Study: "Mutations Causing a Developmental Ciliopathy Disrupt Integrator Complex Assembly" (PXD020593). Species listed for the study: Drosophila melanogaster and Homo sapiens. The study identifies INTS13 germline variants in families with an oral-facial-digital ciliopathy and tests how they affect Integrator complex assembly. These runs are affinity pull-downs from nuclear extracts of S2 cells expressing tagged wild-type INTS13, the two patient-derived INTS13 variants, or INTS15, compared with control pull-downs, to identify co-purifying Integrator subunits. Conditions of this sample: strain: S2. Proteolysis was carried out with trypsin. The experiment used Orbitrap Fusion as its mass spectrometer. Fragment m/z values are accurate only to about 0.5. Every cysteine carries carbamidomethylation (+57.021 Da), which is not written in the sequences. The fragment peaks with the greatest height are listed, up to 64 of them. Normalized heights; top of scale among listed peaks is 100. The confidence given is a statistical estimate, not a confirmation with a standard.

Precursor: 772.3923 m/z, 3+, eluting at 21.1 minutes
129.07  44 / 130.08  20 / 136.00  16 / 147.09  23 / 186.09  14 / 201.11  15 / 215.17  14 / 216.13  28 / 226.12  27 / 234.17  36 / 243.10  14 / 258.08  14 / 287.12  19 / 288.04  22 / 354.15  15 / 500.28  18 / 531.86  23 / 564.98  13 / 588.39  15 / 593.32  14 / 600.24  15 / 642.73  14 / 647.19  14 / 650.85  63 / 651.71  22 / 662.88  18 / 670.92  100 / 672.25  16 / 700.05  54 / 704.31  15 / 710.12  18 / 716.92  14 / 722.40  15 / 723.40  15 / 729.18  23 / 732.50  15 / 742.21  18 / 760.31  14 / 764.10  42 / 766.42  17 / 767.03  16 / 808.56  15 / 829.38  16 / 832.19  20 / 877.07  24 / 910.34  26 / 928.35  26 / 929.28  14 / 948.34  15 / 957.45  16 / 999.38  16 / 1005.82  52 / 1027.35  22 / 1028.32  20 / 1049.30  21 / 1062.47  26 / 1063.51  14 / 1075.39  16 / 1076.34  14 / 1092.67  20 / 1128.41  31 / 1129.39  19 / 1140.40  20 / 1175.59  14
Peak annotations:
y1 147.09
y2 234.17
y6 704.31
y9 1062.47
y10 1175.59
y10++ 588.39
y14++ 808.56
y15++ 877.07
y16++ 957.45
y17++ 1005.82
y17+++ 670.92
y18++ 1049.30
y19++ 1092.67
b8 928.35
b9 1027.35
b10 1140.40
b13++ 742.21
y1-H2O 129.07
a9 999.38
b3-H2O or y5++ 288.04
b6 or y18+++ 700.05
precursor-H2O+++ 766.42
b8 13C 929.28
y9 13C 1063.51
Plausible peptides:
1) MSSPCHVEVILTEKEELVSK (secure, 99%)
Modified residues: only the fixed ones
Molecular formula: C99H167N25O34S2
Monoisotopic mass: 2314.1549 Da
Protein: Large ribosomal subunit protein uL22 (RpL17, Q9W3W8)
Location: 140-159
Protein's organism: Drosophila melanogaster
Observed mass: 2314.155 Da
Specificity: one end was not made by the enzyme